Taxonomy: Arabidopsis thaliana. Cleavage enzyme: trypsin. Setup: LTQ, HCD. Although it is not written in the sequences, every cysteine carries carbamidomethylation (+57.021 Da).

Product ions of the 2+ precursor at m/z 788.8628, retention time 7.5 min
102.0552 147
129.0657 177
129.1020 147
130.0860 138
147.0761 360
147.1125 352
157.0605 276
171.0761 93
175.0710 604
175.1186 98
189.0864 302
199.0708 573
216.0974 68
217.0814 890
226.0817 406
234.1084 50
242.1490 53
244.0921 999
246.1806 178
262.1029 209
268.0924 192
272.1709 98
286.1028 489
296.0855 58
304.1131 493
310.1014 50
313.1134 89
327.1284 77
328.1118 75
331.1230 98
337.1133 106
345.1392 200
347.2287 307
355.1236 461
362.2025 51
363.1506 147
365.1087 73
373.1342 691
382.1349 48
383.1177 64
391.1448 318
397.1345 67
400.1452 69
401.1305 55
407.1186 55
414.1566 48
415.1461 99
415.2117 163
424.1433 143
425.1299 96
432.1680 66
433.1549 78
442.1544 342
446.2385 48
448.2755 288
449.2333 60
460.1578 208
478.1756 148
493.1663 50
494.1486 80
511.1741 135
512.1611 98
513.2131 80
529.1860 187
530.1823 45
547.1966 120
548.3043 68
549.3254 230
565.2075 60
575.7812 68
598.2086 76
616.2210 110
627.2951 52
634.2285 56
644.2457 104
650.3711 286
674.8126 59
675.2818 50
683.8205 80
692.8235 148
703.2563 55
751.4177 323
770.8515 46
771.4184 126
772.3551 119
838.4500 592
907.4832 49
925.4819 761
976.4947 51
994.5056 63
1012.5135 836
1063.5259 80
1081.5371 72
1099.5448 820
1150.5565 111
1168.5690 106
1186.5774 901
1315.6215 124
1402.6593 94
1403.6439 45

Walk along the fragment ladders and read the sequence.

The precursor ion at m/z 788.8628 carries charge 2+, so its neutral mass is 1575.711 Da.

y-ion series, C-terminus onward, starting at 19.018 (water plus a proton):
y1 147.1125: +128.0947 = K
y2 246.1806: +99.0681 = V
y3 347.2287: +101.0481 = T
y4 448.2755: +101.0468 = T
y5 549.3254: +101.0499 = T
y6 650.3711: +101.0457 = T
y7 751.4177: +101.0466 = T
y8 838.4500: +87.0323 = S
y9 925.4819: +87.0319 = S
y10 1012.5135: +87.0316 = S
y11 1099.5448: +87.0313 = S
y12 1186.5774: +87.0326 = S
y13 1315.6215: +129.0441 = E
y14 1402.6593: +87.0378 = S
Whole peptide (MH+) minus the last y ion: 174.06 = maybe S + S

b series | from N-terminus | start H+ (1.007):
b2 175.0710: +174.0637 = maybe S + S
b3 262.1029: +87.0319 = S
b4 391.1448: +129.0419 = E
b5 478.1756: +87.0308 = S
b6 565.2075: +87.0319 = S

Result: [gap 174.0637]SESSSSSTTTTTVK, incomplete where a mass is shown.

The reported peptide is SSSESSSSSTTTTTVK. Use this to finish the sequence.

174.0637 = SS (calculated 174.064)
The whole peptide comes to 1575.711 Da, against 1575.711 measured.

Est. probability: 99%
Fragment matches:
- 102.0552: imm(E)
- 129.1020: y1-H2O+
- 130.0860: y1-NH3+
- 147.0761: a2+
- 147.1125: y1+
- 157.0605: b2-H2O+
- 171.0761: int(ST-H2O)
- 175.0710: b2+
- 189.0864: int(ST)
- 199.0708: int(SE-H2O)
- 217.0814: int(SE)
- 234.1084: a3+
- 244.0921: b3-H2O+
- 246.1806: y2+
- 262.1029: b3+
- 286.1028: int(SSE-H2O)
- 304.1131: int(SSE)
- 347.2287: y3+
- 363.1506: a4+
- 373.1342: b4-H2O+
- 391.1448: b4+
- 448.2755: y4+
- 478.1756: b5+
- 547.1966: b6-H2O+
- 549.3254: y5+
- 565.2075: b6+
- 634.2285: b7-H2O+
- 650.3711: y6+
- 692.8235: y14-H2O++
- 751.4177: y7+
- 838.4500: y8+
- 925.4819: y9+
- 994.5056: y10-H2O+
- 1012.5135: y10+
- 1081.5371: y11-H2O+
- 1099.5448: y11+
- 1168.5690: y12-H2O+
- 1186.5774: y12+
- 1315.6215: y13+
- 1402.6593: y14+